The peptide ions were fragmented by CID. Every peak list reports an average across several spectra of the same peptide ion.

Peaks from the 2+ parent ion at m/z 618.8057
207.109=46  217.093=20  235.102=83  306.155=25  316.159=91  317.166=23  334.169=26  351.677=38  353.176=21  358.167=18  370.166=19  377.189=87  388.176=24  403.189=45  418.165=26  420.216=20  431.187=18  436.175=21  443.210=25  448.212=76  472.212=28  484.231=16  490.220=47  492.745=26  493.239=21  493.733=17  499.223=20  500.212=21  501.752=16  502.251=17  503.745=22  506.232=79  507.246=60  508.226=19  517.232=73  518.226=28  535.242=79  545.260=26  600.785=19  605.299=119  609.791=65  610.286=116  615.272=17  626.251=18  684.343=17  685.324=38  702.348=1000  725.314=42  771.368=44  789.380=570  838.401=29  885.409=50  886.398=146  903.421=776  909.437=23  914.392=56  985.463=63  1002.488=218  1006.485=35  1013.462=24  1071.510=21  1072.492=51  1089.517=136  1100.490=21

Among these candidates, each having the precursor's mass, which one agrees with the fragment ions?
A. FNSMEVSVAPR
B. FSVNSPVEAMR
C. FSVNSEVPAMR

(B)
Matched b and y ions stand at 2 for A, 16 for B and 14 for C.

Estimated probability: 99%
Labelled peaks: y6 (702.35) | y8 (903.42) | y7 (789.38) | y9 (1002.49) | y8-17 (886.40) | y10 (1089.52) | y5 (605.30) | precursor-17(2+) (610.29) | b3-18 (316.16) | y3 (377.19) | b2 (235.10) | y4 (506.23) | b5 (535.24) | b4 (448.21) | b5-18 (517.23) | precursor-18(2+) (609.79) | y9-17 (985.46) | a5 (507.25) | y10-17 (1072.49) | y8-18 (885.41) | a2 (207.11) | y7-18 (771.37) | y6(2+) (351.68) | y6-17 (685.32) | b5-18 M+1 (518.23) | y9-18(2+) (492.75) | b3 (334.17) | y10(2+) (545.26) | y2 (306.16) | y8-18(2+) (443.21) | internal SVNS (388.18) | b3-18 M+1 (317.17) | y10-18 (1071.51) | y9-17(2+) (493.24) | a4 (420.22) | b2-18 (217.09) | b4-17 (431.19) | y9(2+) M+1 (502.25) | y6-18 (684.34) | b6-17 (615.27) | y9-17(2+) M+1 (493.73) | y9(2+) (501.75)